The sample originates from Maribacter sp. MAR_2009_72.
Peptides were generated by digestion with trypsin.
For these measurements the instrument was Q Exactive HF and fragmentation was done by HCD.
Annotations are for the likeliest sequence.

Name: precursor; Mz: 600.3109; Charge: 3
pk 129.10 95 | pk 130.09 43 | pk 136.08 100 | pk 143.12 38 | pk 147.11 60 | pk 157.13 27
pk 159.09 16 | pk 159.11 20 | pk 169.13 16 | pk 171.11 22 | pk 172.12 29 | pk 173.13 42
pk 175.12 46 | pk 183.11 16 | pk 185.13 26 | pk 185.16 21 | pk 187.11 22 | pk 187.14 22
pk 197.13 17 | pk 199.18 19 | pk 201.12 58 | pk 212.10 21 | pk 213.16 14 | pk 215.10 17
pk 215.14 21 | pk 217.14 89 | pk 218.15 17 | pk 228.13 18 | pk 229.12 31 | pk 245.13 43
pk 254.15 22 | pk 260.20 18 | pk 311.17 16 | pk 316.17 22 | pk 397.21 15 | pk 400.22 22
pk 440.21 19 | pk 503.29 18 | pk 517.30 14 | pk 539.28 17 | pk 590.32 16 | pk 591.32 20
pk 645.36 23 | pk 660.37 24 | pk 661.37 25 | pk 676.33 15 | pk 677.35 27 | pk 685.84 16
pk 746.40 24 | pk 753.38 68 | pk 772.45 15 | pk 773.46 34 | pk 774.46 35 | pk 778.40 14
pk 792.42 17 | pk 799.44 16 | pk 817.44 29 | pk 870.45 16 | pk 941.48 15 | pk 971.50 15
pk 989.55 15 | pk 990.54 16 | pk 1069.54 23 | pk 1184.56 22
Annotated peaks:
129.10 → y1-H2O+
130.09 → y1-NH3+
147.11 → y1+
159.09 → immonium W
217.14 → a2+
245.13 → b2+
260.20 → y2+
316.17 → b3+
685.84 → y13++
870.45 → y7+
941.48 → y8+
1069.54 → y10+
1184.56 → y11+
Peptide call: MIALSVDGAASHAEWIK 0.70; else MLALSVDGAASHAEWIK 0.25